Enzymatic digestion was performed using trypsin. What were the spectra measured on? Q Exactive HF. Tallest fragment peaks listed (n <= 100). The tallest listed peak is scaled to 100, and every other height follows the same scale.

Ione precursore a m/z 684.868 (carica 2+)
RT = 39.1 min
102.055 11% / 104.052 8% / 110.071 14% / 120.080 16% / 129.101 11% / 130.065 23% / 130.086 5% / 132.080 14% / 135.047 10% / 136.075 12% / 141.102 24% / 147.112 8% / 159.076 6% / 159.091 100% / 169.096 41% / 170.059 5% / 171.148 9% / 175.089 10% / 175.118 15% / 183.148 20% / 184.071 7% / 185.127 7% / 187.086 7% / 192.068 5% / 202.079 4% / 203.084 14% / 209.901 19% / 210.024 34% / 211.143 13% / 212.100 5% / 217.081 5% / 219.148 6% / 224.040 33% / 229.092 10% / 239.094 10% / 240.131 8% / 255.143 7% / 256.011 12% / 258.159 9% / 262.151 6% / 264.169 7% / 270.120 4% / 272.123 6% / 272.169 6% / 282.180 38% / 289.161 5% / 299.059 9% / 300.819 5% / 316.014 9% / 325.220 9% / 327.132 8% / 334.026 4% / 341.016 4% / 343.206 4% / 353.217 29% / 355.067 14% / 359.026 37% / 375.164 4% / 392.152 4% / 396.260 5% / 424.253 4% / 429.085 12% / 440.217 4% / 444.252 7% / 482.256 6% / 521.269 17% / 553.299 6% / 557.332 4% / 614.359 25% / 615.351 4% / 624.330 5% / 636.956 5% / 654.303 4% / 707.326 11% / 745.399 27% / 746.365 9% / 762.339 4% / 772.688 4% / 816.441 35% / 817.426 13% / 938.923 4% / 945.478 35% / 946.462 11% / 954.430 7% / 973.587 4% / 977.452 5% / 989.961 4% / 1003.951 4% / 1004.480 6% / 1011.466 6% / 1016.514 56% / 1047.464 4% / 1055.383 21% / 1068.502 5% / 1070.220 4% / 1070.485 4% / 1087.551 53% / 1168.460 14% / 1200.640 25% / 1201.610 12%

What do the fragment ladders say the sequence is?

Precursor: m/z 684.868; charge: 2+; neutral mass: 1367.721 Da.

y-ion ladder, read starting at the C-terminus, from H2O plus a proton (19.018):
y1 175.118: +156.100 = R
y2 272.169: +97.051 = P
y3 343.206: +71.037 = A
y4 444.252: +101.046 = T
y5 557.332: +113.080 = L/I
y6 614.359: +57.027 = G
y7 745.399: +131.040 = M
y8 816.441: +71.042 = A
y9 945.478: +129.037 = E
y10 1016.514: +71.036 = A
y11 1087.551: +71.037 = A
y12 1200.640: +113.089 = L/I
Between the last y ion and the whole peptide (MH+): 168.09 = a gap that may be A + P (this step gives no order)

Take a proton (1.007) as the start and read the b series from the N-terminus:
b2 169.096: +168.089 = a gap that may be A + P (this step gives no order)
b3 282.180: +113.084 = L/I
b4 353.217: +71.037 = A
b5 424.253: +71.036 = A
b6 553.299: +129.046 = E
b7 624.330: +71.031 = A

Together the steps give [168.089 Da]LAAEAMGLTAPR, with each open stretch written as its mass. L = Leu or Ile.

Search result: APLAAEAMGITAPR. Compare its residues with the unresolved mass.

168.089 Da is AP, whose residues add up to 168.090.
The peptide's calculated mass is 1367.723 Da.

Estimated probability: 99%
Peak labels:
175.12 y1
272.17 y2
343.21 y3
444.25 y4
557.33 y5
614.36 y6
745.40 y7
816.44 y8
945.48 y9
1016.51 y10
1087.55 y11
1200.64 y12
169.10 b2
282.18 b3
353.22 b4
424.25 b5
553.30 b6
624.33 b7
255.14 y2-17
264.17 b3-18
141.10 a2
325.22 a4
396.26 a5
272.12 AAE internal
482.26 PLAAE internal
102.06 immonium E
104.05 immonium M